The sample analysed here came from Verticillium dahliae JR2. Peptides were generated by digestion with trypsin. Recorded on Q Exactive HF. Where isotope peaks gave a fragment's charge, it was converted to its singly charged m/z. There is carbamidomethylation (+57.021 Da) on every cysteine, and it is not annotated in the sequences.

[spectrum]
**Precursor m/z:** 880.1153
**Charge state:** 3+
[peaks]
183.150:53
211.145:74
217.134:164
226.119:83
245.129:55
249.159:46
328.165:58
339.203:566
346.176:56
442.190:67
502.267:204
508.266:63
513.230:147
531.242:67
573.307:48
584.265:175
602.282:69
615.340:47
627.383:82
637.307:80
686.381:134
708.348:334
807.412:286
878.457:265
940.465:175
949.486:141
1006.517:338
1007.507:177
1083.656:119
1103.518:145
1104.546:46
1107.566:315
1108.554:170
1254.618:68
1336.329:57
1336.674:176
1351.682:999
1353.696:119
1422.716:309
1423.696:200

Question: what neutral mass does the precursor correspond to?
2637.324 Da [(m/z − 1.00728) × 3].

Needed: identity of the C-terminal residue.
Arginine, symbol R.

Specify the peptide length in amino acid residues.
Its length is 25 residues.

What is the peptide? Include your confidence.
ATASEAAPLQYIAPFTGAAVAEWFR (99%)

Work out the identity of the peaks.
183.15 internal-PL-CO; 211.15 internal-PL; 217.13 internal-PF-CO; 226.12 b3-H2O; 245.13 internal-PF; 328.17 internal-PFT-H2O; 339.20 internal-PLQ; 346.18 internal-PFT; 442.19 b5-H2O; 502.27 internal-PLQY; 508.27 y3; 513.23 b6-H2O; 531.24 b6; 584.27 b7-H2O; 602.28 b7; 637.31 y4; 708.35 y5; 807.41 y6; 878.46 y7; 940.47 b10; 949.49 y8; 1006.52 y9; 1103.52 b11; 1107.57 y10; 1254.62 y11; 1351.68 y12; 1422.72 y13

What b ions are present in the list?
b6, b7, b10 and b11.